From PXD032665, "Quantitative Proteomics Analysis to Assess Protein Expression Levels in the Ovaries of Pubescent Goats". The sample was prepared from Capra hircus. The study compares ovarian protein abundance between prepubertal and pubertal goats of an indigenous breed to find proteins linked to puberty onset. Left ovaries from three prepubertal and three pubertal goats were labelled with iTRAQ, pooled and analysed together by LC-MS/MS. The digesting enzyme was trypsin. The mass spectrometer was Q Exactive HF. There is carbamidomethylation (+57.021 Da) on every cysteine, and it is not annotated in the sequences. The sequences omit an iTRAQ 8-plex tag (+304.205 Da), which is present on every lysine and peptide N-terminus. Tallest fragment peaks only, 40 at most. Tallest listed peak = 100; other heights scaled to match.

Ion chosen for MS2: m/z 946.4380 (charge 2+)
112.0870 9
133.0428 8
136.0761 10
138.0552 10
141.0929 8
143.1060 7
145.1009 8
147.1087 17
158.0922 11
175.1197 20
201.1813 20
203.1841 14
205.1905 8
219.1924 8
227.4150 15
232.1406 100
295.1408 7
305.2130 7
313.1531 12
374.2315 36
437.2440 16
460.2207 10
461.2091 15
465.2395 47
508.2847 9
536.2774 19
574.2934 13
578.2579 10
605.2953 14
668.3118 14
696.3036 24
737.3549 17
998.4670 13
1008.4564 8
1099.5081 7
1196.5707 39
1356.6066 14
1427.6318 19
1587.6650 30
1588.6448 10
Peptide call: CACPTNFYLGGDGR (prob. 99%)
Formula: C73[13C]7H122N23[15N]O25S2
Theoretical neutral mass: 1890.8660 Da
Matched intensity: 66%
Backbone bonds with an ion: 11 of 13
Measured neutral mass: 1890.861 Da
Order not shown by the fragments: G10-D12
Ions assigned:
y_2 232.1406
b_1 465.2395
y_11 1196.5707
b_3 696.3036
y_1 175.1197
y_13 1427.6318
b_2 536.2774
y_7 737.3549
a_1 437.2440
y_5 461.2091
y_12 1356.6066
a_3 668.3118
y_6 574.2934
y_9 998.4670
y_1-NH3 158.0922
imm Y 136.0761
PTNF internal 460.2207
a_2 508.2847
imm R-NH3 112.0870
imm C(cam) 133.0428
b_6 1008.4564
y_10 1099.5081
tag ion 305.2130